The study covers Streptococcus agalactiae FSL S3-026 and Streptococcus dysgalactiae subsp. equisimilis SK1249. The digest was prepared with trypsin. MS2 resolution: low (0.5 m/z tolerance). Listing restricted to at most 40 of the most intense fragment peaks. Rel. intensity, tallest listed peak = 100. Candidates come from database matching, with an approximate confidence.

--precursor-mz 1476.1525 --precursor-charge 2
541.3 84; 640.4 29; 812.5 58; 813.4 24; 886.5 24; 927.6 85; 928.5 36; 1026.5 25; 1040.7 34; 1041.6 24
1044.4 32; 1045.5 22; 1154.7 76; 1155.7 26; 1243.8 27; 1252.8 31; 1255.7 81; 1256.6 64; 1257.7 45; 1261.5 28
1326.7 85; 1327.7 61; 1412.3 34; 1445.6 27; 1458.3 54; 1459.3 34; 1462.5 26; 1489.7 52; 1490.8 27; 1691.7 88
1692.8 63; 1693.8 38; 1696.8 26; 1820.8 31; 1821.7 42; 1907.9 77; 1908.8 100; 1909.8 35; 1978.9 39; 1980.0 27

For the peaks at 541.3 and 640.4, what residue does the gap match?
The gap is 99.1, which matches valine (V), residue mass 99.1.

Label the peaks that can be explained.
541.3 [y5+], 640.4 [y6+], 812.5 [y8+], 813.4 [y8+ 13C], 886.5 [b8+], 927.6 [y9+], 928.5 [y9+ 13C], 1026.5 [b10-H2O+], 1040.7 [y10+], 1041.6 [y10+ 13C], 1044.4 [b10+], 1045.5 [b10+ 13C], 1154.7 [y11+], 1155.7 [y11+ 13C], 1243.8 [y23-H2O++], 1252.8 [y23++], 1255.7 [y12+], 1256.6 [y12+ 13C], 1326.7 [y13+], 1327.7 [y13+ 13C], 1412.3 [y26++], 1445.6 [b14-NH3+], 1462.5 [b14+], 1489.7 [y14+], 1490.8 [y14+ 13C], 1691.7 [y16+], 1692.8 [y16+ 13C], 1696.8 [b16+], 1820.8 [y17+], 1821.7 [y17+ 13C], 1907.9 [y18+], 1908.8 [y18+ 13C], 1978.9 [y19+], 1980.0 [y19+ 13C]

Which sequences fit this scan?
1. GAGFDYFQSASESDYATNLDTAVSSGYK - confident

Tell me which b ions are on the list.
b8, b10, b14 and b16.

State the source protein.
BMP family ABC transporter substrate-binding protein (tmpC_1, A0A075N4B9, Streptococcus agalactiae), residues 72 to 99 (not unique: other genes encoding it, 1).

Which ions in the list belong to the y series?
y5, y6, y8, y9, y10, y11, y12, y13, y14, y16, y17, y18, y19, y23 and y26.

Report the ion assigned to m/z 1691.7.
The ion y16+ accounts for m/z 1691.7: the last 16 residues (SDYATNLDTAVSSGYK), charge 1+.